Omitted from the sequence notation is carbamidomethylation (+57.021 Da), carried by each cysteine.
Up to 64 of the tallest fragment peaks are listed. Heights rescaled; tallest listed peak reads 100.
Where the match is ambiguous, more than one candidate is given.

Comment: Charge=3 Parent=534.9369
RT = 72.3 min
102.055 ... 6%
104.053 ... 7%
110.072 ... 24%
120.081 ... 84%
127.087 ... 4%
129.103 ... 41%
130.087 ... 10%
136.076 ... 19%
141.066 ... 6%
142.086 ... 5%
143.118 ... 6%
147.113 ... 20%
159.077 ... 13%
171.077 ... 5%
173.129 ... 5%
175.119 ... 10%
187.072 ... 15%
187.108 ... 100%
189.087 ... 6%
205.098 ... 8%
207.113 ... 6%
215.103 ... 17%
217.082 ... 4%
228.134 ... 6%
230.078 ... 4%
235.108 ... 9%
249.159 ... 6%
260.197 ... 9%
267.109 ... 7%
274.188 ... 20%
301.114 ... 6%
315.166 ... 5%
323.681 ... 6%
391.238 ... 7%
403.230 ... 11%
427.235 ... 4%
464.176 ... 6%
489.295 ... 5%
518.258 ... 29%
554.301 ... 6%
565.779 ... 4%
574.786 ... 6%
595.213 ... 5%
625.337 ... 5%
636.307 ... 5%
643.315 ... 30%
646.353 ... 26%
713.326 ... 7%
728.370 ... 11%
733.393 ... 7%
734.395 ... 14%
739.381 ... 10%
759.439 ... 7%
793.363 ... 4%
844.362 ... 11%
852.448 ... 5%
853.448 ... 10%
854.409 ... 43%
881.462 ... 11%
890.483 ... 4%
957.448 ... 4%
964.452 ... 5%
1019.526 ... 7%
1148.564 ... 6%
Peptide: FGIHEEMLKDEVR
Posterior probability: 0.99
Chemical formula: C70H111N19O22S; Intensity explained: 42%; Bond coverage: 12 of 12; Observed mass: 1601.789 Da; Stretches of unproven order: none
Fragment assignments:
- immonium E, 102.055
- immonium M, 104.053
- immonium H, 110.072
- immonium F, 120.081
- y1, 175.119
- b2, 205.098
- internal HE, 267.109
- y2, 274.188
- y5-NH3++, 315.166
- y5++, 323.681
- y3, 403.230
- y4, 518.258
- y9-H2O++, 565.779
- y9++, 574.786
- y10++, 643.315
- y5, 646.353
- b6, 713.326
- y12++, 728.370
- y6, 759.439
- b7, 844.362
- y7, 890.483
- b8, 957.448
- y8, 1019.526
- y9, 1148.564

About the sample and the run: The sample under study is from Homo sapiens. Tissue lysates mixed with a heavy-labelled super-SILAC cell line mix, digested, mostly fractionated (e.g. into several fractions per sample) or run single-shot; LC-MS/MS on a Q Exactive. Recorded for this sample: strain: MCF7; material: cell line. Acquired with HCD fragmentation.